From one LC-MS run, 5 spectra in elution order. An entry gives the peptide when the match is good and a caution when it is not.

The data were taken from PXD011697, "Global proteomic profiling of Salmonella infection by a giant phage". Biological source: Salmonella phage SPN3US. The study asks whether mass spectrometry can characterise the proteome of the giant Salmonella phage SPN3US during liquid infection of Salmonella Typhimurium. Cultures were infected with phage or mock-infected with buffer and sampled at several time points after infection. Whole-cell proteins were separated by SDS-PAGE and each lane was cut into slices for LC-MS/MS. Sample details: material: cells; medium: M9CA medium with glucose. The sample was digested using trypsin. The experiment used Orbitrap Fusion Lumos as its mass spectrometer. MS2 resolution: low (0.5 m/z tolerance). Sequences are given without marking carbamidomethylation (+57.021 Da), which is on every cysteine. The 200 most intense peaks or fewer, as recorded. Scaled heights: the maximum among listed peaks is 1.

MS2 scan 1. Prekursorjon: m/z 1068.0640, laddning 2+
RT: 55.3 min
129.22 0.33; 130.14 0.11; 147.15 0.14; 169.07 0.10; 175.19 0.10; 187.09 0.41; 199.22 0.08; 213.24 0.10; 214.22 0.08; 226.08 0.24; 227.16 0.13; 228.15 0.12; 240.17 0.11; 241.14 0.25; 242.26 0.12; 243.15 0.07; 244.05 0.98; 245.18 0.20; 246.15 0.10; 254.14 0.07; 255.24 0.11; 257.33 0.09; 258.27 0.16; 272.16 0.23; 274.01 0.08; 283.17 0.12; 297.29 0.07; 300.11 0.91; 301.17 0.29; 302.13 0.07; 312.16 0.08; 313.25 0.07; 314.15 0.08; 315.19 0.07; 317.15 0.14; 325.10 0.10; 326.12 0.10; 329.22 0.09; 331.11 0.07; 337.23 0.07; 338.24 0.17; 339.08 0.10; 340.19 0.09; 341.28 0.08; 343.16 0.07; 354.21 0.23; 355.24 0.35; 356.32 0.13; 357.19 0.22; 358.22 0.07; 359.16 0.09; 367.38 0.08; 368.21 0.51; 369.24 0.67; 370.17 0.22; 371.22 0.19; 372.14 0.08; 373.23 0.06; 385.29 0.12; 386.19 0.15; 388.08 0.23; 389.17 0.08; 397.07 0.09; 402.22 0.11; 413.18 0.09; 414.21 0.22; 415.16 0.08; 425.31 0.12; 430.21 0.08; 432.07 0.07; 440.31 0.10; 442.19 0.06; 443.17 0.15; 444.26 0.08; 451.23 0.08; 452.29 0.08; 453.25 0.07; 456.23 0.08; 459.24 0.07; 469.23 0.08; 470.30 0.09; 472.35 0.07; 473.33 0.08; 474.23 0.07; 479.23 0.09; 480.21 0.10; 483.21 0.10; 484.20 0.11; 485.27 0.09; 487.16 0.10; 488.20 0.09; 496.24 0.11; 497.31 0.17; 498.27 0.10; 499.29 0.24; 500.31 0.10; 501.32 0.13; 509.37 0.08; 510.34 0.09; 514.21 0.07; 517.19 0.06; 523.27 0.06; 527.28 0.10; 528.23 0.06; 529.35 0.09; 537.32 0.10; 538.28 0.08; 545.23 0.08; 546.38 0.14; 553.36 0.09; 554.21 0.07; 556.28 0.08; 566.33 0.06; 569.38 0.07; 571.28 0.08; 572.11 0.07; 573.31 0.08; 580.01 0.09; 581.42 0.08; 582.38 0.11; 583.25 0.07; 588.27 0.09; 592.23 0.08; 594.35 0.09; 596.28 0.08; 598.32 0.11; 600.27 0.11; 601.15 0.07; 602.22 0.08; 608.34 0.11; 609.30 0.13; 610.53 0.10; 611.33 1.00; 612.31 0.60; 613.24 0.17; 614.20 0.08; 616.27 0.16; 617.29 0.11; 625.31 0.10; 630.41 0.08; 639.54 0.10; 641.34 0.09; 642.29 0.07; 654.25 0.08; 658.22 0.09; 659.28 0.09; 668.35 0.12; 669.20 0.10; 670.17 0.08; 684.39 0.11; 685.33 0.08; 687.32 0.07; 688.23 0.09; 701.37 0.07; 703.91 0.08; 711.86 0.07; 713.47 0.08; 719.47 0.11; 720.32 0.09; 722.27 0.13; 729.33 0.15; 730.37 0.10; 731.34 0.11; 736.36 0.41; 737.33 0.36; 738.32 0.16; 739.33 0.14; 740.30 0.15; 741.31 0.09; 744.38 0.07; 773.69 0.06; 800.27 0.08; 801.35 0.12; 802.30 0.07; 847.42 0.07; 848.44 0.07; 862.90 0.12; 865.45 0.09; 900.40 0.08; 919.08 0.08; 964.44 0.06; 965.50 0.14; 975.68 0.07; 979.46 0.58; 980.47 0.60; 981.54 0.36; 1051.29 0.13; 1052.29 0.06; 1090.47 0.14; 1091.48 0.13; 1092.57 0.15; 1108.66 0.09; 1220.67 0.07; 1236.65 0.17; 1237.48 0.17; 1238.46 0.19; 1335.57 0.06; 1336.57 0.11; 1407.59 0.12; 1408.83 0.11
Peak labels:
ion	m/z
y_1 +K	147.15
y_2 +P	244.05
y_4 +AQ	443.17
y_5 +A	514.21
y_6 +P	611.33
y_9 +PE[Methyl]K	979.46
y_11 +EQ	1236.65
y_12 +V	1335.57
y_13^2 +A	703.91
b_2 +GE	187.09
b_3 +I	300.11
b_4 +L	413.18
b_5 +G	470.30
b_6 +G	527.28
b_7 +M	658.22
b_8 +A	729.33
b_9 +A	800.27
y_1-H2O	129.22
y_2-H2O	226.08
y_3-H2O	354.21
y_5-H2O	496.24
b_2-H2O	169.07
b_5-H2O	452.29
b_6-H2O	509.37
a_3	272.16
a_4	385.29
a_5	442.19
a_6	499.29
a_8	701.37
Proposed peptide: GEILGGMAAVEQPE[Methyl]KPAAQPK, probability 0.75; GEILGGMAAVE[Methyl]QPEKPAAQPK, probability 0.10; anything else, probability 0.15
Localization is not certain.

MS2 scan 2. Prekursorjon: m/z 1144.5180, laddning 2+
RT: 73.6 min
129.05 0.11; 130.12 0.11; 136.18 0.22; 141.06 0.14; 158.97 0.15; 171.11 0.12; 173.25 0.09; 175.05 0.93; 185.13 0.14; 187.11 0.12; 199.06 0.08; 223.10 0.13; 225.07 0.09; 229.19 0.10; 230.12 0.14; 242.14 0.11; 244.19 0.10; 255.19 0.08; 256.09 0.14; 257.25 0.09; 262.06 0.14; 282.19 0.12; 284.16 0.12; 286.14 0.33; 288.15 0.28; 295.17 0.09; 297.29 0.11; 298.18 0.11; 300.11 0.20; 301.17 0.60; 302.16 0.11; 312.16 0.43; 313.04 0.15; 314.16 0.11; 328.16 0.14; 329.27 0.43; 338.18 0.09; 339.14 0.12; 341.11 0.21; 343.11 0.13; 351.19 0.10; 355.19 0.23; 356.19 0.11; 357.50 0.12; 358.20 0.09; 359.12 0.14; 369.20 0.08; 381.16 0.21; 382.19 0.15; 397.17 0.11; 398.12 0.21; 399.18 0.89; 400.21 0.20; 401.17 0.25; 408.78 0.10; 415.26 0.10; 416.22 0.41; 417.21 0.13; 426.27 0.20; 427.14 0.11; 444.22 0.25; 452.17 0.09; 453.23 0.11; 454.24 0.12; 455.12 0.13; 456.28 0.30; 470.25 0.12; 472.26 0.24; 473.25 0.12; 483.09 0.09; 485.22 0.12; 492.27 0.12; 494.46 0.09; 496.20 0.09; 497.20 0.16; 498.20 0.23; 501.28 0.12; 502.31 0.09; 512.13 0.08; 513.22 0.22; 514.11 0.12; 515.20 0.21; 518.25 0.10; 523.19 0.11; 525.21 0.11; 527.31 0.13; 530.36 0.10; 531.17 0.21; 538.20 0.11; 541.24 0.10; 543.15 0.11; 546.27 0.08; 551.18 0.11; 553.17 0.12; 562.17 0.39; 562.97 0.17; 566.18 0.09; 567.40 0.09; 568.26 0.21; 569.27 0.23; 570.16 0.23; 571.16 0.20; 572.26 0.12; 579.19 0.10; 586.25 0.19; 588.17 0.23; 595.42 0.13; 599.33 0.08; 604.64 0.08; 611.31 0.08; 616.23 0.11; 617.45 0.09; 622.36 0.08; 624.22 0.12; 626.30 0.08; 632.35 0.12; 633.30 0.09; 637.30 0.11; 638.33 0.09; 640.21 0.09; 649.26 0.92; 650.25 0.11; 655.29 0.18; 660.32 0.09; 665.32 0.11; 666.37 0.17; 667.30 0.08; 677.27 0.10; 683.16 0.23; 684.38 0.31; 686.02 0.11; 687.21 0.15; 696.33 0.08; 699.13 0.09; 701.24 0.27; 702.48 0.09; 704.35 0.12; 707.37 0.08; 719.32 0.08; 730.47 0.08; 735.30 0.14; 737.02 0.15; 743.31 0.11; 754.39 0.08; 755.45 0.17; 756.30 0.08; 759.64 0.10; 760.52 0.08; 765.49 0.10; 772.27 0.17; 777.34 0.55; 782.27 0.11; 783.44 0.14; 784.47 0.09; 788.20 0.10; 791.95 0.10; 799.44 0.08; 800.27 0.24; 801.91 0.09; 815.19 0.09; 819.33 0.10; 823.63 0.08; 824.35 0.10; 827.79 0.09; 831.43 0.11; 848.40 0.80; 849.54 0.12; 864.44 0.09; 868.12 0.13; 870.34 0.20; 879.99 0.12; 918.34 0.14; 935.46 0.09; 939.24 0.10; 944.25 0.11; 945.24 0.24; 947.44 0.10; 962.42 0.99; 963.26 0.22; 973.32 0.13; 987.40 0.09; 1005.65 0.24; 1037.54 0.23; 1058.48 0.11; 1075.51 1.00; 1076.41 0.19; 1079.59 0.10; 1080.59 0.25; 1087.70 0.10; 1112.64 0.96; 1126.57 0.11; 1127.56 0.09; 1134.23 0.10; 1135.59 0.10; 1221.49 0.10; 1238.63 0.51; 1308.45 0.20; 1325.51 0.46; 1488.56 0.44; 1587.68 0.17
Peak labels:
ion	m/z
y_1 +R	175.05
y_2 +H	312.16
y_3 +S	399.18
y_4 +Y	562.17
y_5 +S	649.26
y_6 +Q	777.34
y_7 +A	848.40
y_8 +N	962.42
y_9 +L	1075.51
y_10 +Y	1238.63
y_11 +S	1325.51
y_12 +Y	1488.56
y_13 +V	1587.68
b_2 +LG	171.11
b_3 +D	286.14
b_4 +N[Deamidated]	401.17
b_5 +A	472.26
b_6 +N	586.25
b_7 +D	701.24
b_8 +V	800.27
y_2-NH3	295.17
y_3-H2O	381.16
y_9-NH3	1058.48
b_5-H2O	454.24
b_5-NH3	455.12
b_6-H2O	568.26
b_6-NH3	569.27
b_8-H2O	782.27
a_5	444.22
a_8	772.27
prec-H2O^2	1135.59
y_3 isotope	400.21
y_5 isotope	650.25
y_7 isotope	849.54
y_8 isotope	963.26
y_9 isotope	1076.41
Proposed peptide: LGDN[Deamidated]ANDVYSYLNAQSYSHR, probability 0.85; LGDNAN[Deamidated]DVYSYLNAQSYSHR, probability 0.10
Localization is not certain.
Backbone bonds with an ion: 18 of 19 | Organism: Salmonella phage | Order not shown by the fragments: L1-G2

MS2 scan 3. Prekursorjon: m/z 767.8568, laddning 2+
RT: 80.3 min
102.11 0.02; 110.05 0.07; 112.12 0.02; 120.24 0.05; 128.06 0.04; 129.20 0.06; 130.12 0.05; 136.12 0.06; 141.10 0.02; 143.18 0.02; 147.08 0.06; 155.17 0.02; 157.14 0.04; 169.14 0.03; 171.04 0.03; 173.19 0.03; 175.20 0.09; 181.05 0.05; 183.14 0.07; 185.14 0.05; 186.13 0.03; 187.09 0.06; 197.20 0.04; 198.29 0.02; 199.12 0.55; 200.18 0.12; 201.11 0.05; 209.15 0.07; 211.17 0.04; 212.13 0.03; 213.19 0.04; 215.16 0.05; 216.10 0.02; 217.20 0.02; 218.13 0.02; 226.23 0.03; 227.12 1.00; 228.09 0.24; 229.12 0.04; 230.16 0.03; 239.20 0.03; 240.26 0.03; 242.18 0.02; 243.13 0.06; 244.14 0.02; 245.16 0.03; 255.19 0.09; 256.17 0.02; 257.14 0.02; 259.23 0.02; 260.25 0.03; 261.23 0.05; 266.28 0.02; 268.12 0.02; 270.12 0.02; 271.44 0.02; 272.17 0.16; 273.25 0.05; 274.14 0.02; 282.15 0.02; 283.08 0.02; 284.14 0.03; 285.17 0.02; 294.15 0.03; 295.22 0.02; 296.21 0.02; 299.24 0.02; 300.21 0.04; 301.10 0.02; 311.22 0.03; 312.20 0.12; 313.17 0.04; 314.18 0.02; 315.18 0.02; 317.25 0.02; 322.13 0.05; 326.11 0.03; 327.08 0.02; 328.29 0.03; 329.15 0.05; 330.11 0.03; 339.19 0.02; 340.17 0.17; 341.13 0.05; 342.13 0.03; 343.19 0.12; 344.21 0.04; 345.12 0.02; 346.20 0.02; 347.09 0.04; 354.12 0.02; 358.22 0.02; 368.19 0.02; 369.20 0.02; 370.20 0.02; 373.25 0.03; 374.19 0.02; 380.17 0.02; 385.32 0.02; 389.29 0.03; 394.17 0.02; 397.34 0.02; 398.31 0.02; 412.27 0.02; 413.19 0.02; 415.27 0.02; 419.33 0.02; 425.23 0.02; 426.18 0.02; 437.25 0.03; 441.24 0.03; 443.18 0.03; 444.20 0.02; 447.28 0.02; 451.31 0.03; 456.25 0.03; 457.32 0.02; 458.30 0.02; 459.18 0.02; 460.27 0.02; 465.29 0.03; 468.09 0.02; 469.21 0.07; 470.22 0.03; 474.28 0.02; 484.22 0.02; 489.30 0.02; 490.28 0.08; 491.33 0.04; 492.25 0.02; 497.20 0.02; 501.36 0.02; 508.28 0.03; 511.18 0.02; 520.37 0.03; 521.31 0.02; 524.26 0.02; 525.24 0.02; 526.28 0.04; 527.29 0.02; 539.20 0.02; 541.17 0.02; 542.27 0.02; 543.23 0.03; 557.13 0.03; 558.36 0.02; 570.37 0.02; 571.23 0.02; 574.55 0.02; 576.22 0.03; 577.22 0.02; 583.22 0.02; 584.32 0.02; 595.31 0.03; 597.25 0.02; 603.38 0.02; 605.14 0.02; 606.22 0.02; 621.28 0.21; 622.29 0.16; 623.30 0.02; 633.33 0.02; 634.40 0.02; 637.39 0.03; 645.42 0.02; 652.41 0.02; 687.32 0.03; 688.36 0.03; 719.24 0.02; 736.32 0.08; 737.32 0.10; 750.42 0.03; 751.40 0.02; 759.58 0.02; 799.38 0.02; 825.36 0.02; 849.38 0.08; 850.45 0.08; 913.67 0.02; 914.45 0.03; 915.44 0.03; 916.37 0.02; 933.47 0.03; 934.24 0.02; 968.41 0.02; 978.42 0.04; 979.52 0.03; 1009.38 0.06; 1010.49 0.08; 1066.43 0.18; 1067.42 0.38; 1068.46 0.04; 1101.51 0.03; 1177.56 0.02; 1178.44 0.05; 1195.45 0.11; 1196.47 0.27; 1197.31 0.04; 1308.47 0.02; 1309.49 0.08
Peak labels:
ion	m/z
y_1 +R	175.20
y_2 +P	272.17
y_3 +A	343.19
y_4 +F	490.28
y_5 +M	621.28
y_6 +D	736.32
y_7 +L	849.38
y_9 +GC	1066.43
y_10 +E	1195.45
b_2 +[Delta:H(2)C(2)]-EA	227.12
b_3 +I	340.17
b_4 +E	469.21
b_5 +G	526.28
b_8 +CLD	914.45
y_2-NH3	255.19
y_10-NH3	1178.44
b_2-H2O	209.15
b_3-H2O	322.13
b_5-H2O	508.28
a_1	128.06
a_2	199.12
a_3	312.20
a_4	441.24
b_5 isotope	527.29
Proposed peptide: [Delta:H(2)C(2)]-EAIEGCLDMFAPR, probability 0.75; anything else, probability 0.25

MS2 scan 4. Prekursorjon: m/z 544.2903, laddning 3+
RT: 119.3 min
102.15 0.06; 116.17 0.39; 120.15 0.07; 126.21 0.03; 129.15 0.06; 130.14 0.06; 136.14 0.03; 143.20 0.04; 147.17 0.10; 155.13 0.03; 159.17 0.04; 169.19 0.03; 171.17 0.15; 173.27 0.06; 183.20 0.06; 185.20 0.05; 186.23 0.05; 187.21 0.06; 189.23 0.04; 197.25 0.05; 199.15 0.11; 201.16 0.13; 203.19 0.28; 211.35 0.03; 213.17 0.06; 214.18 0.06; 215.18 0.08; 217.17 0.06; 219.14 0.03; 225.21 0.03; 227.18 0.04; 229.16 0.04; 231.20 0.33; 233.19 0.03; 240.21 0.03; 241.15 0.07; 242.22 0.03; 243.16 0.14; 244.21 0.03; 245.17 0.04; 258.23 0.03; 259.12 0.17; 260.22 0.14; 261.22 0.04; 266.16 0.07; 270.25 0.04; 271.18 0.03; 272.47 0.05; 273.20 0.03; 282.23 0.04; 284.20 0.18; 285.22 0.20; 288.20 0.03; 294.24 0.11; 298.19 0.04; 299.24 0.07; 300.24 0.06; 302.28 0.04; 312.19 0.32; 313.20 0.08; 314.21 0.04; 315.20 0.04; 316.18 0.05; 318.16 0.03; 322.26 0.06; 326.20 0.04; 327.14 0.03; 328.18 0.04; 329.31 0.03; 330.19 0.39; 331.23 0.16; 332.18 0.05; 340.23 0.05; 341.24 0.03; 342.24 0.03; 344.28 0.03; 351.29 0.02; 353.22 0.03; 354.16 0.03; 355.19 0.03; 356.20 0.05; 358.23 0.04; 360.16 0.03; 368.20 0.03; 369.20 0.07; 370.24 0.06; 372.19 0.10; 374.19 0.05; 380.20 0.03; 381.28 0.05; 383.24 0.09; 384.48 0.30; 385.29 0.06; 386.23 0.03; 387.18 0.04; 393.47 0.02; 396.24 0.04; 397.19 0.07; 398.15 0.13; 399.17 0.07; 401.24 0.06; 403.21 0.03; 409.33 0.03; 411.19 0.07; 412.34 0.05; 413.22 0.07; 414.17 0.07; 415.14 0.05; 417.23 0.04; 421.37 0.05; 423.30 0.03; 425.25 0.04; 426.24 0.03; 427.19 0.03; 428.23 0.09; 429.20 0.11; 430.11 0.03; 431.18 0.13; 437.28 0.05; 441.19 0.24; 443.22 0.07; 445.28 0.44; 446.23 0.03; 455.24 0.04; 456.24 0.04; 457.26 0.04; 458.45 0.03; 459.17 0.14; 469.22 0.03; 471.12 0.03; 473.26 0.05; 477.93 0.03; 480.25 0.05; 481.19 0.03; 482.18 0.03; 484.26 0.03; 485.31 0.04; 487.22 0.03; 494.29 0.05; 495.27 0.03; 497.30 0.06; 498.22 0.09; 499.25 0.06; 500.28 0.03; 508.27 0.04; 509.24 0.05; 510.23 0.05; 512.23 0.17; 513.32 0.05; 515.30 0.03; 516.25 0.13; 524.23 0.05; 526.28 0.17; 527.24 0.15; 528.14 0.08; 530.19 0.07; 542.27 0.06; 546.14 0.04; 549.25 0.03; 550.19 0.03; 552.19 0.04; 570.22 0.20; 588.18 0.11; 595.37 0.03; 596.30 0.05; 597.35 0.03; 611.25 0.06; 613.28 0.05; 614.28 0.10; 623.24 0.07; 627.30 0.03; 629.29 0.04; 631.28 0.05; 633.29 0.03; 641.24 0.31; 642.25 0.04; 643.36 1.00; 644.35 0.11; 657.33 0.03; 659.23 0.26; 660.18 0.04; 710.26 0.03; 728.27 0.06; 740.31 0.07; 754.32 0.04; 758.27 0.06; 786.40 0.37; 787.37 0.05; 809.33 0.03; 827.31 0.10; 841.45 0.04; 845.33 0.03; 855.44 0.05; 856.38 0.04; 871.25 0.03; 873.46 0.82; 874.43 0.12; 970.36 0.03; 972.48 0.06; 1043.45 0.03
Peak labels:
ion	m/z
y_1 +K	147.17
y_3 +AL	331.23
y_4 +N	445.28
y_6 +VV	643.36
y_7 +E[Methyl]	786.40
y_8 +S	873.46
b_3 +ESI	330.19
b_4 +E	459.17
b_5 +E	588.18
b_6 +A	659.23
b_8 +VS	845.33
y_2-NH3	243.16
y_5-H2O	526.28
b_3-H2O	312.19
b_4-H2O	441.19
b_5-H2O	570.22
b_6-H2O	641.24
b_8-H2O	827.31
a_4	431.18
y_4-NH3 or y_8-H2O^2	428.23
y_4 isotope	446.23
b_6-H2O isotope	642.25
y_6 isotope	644.35
b_6 isotope	660.18
y_7 isotope	787.37
y_8 isotope	874.43
Proposed peptide: ESIEEAVSE[Methyl]VVNALK, probability 0.90
Backbone bonds with an ion: 10 of 14 | Order not shown by the fragments: E1-I3, A13-L14

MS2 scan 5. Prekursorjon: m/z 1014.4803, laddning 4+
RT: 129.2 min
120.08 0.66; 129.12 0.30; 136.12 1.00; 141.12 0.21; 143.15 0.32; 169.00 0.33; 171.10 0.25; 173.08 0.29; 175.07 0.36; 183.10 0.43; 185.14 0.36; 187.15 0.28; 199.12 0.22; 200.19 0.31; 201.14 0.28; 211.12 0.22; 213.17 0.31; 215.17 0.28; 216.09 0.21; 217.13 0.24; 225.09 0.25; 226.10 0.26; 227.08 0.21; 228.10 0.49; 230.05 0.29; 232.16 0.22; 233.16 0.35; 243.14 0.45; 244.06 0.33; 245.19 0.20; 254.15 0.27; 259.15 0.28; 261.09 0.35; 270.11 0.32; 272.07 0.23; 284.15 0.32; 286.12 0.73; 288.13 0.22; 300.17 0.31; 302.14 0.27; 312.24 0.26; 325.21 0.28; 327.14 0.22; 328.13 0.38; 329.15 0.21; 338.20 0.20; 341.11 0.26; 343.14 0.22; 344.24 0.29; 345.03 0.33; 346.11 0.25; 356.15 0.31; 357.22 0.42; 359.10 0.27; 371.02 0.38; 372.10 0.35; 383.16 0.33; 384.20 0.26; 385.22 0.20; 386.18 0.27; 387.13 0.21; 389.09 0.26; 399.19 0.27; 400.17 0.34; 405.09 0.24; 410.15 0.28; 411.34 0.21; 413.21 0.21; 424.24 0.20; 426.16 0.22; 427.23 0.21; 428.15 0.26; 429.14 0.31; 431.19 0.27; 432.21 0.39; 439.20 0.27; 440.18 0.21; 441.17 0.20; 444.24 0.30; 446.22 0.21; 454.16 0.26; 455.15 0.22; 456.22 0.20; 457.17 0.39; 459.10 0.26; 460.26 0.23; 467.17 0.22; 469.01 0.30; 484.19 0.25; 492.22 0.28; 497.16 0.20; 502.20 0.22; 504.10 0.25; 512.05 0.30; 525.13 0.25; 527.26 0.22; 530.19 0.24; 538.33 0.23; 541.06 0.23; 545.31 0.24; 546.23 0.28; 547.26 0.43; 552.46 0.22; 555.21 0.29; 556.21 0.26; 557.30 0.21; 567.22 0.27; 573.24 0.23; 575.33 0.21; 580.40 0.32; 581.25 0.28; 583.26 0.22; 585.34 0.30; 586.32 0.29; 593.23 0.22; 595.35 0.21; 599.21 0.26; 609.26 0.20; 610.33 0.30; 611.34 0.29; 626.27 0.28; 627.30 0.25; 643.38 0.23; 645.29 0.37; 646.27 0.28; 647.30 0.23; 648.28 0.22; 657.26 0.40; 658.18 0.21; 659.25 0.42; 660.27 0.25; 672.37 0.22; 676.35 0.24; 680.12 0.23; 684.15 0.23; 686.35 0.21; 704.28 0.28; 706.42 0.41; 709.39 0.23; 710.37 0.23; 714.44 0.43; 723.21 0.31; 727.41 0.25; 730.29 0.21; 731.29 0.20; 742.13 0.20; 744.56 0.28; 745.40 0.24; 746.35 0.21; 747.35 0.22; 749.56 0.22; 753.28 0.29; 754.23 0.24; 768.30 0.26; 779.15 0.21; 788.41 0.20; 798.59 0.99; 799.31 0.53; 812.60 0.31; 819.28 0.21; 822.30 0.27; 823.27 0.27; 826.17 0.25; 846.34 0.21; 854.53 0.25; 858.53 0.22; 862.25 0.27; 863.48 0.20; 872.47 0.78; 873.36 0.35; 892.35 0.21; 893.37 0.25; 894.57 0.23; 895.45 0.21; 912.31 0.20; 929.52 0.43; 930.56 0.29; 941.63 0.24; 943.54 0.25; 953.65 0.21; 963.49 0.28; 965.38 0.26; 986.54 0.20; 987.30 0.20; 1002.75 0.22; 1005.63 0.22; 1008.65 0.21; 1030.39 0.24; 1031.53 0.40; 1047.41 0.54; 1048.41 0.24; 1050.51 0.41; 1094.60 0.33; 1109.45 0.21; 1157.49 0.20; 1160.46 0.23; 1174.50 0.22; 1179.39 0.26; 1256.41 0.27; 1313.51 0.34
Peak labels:
ion	m/z
y_1 +R	175.07
y_2 +G	232.16
y_4 +SI	432.21
y_5 +N[Deamidated]	547.26
y_9	1031.53
y_16^2	872.47
y_20^2	1050.51
b_2 +AP	169.00
b_3 +M	300.17
b_6 +M[Oxidation]QT	676.35
b_7 +A	747.35
b_8 +D	862.25
b_10 +GQ	1047.41
b_11 +I	1160.46
b_4-H2O	429.14
b_10-NH3	1030.39
a_2	141.12
imm. F	120.08
imm. Y	136.12
b_10 isotope	1048.41
Proposed peptide: APMM[Oxidation]QTADGQIEESYSISAGLDFPSVGPQHAYLN[Deamidated]SIGR, probability 0.70; APM[Oxidation]MQTADGQIEESYSISAGLDFPSVGPQHAYLN[Deamidated]SIGR, probability 0.15; APMM[Oxidation]QTADGQIEESYSISAGLDFPSVGPQ[Deamidated]HAYLNSIGR, probability 0.10
Localization is not certain.